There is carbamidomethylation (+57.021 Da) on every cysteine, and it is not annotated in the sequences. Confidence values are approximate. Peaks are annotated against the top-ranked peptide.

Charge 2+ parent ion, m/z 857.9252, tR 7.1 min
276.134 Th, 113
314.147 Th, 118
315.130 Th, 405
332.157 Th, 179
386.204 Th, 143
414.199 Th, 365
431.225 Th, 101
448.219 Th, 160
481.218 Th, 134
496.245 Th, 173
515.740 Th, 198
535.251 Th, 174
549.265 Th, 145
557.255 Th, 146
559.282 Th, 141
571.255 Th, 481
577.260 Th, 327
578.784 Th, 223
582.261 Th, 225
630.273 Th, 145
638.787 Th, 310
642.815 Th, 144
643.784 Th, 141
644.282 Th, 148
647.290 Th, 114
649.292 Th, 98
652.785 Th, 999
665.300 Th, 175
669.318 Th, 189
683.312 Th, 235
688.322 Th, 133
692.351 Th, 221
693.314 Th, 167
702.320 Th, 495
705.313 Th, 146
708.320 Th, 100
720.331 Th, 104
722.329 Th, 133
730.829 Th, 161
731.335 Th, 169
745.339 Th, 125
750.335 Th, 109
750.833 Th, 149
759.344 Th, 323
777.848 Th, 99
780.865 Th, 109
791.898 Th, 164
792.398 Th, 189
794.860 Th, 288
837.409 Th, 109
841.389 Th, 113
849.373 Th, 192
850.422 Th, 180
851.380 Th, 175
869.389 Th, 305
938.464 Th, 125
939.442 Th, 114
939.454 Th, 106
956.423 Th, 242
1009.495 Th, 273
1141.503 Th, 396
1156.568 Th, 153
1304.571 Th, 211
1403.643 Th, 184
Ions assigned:
332.16 → y3 +QAN
431.23 → y4 +V
559.28 → y5 +Q
669.32 → b6
837.41 → b8 +PA
938.46 → b9 +T
1009.50 → b10 +A
1156.57 → b11 +F
314.15 → y3-H2O
315.13 → y3-NH3
414.20 → y4-NH3
Top hit: IPQSENPATAFQVQAN
Chance of being right: 0.90
Other contenders: n/a
Precursor error: +2.1 ppm; Intensity explained: 17%; Source protein: Endo-1,4-beta-xylanase Z (xynZ, P10478); Organism: Acetivibrio thermocellus; Neutral mass: 1713.836 Da; Residues whose order the peaks leave open: I1-N6, P7-A8, Q14-N16

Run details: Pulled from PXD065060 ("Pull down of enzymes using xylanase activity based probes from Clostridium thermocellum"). Organism(s): Acetivibrio thermocellus DSM 2360. The sample: strain: DSM 2360; material: secretome; medium: MTC medium with cellobiose. Proteins were proteolysed with trypsin. Instrument = timsTOF HT.